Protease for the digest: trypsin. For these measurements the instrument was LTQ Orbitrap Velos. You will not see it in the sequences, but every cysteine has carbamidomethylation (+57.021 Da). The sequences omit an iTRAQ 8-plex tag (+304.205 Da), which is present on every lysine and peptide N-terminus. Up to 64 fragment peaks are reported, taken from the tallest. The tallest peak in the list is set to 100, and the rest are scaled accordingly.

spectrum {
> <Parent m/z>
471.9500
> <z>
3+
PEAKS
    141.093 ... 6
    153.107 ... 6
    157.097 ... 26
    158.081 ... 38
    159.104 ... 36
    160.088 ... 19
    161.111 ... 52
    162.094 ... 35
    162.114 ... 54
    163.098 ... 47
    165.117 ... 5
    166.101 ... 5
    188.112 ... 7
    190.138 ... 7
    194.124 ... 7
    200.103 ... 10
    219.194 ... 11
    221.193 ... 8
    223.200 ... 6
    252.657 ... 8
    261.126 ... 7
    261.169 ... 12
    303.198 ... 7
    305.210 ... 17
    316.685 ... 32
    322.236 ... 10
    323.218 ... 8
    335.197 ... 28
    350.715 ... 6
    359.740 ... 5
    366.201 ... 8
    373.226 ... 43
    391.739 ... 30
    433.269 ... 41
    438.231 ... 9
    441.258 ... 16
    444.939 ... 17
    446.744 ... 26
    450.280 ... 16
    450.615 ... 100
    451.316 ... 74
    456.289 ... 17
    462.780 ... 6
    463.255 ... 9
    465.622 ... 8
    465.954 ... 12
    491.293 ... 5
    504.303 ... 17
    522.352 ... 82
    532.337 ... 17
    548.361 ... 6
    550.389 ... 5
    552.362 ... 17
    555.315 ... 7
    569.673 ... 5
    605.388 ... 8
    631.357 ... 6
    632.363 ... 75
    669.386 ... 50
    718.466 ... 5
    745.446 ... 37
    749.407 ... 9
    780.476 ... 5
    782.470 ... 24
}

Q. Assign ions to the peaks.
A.
y1	451.316
y2	522.352
y3	669.386
y3++	335.197
y4	782.470
y4++	391.739
b1	433.269
b2	504.303
b3	632.363
b4	745.446
y3-CH4SO	605.388
y3-CH4SO++	303.198
y4-CH4SO++	359.740
prec-CH4SO+++	450.615
tag ion	305.210

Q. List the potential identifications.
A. QAQLM[+15.9949]AK
Estimated probability: 99%
Other candidates: none

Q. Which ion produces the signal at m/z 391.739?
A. At m/z 391.739: y4++, corresponding to the last 4 residues (LMAK), charge 2+.